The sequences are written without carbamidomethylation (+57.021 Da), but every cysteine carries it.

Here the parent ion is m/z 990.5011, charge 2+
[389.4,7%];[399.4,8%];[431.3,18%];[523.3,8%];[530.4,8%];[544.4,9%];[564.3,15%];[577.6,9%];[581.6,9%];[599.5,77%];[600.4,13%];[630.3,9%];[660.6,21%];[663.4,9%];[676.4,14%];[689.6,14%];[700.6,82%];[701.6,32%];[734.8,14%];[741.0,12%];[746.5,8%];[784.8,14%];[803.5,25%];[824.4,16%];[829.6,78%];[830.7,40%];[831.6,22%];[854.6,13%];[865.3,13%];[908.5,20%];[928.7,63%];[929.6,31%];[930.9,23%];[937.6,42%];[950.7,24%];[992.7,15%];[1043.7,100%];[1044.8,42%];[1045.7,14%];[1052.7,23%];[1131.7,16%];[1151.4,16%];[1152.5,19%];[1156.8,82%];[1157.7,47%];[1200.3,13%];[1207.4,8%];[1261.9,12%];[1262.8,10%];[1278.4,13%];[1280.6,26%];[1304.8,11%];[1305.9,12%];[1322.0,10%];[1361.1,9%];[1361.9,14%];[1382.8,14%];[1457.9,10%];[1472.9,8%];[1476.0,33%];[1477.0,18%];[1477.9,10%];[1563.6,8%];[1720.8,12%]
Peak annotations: 389.4 is y_3, 581.6 is y_5-H2O, 599.5 is y_5, 600.4 is y_5 isotope, 660.6 is b_6-NH3, 700.6 is y_6, 701.6 is y_6 isotope, 824.4 is b_7, 829.6 is y_7, 830.7 is y_7 isotope, 928.7 is y_8, 929.6 is y_8 isotope, 937.6 is b_8, 1043.7 is y_9, 1044.8 is y_9 isotope, 1052.7 is b_9, 1156.8 is y_10, 1157.7 is y_10 isotope, 1280.6 is b_11, 1361.1 is y_12, 1457.9 is y_13-H2O, 1476.0 is y_13, 1477.0 is y_13 isotope
Top hit: FLDEN(deam)GFLDVETPILTR (50%); else something unlisted (50%)
Observed mass: 1978.988 Da

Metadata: Digestion enzyme: trypsin. Spectrometer: LTQ Orbitrap Velos. Fragment m/z values are accurate only to about 0.5.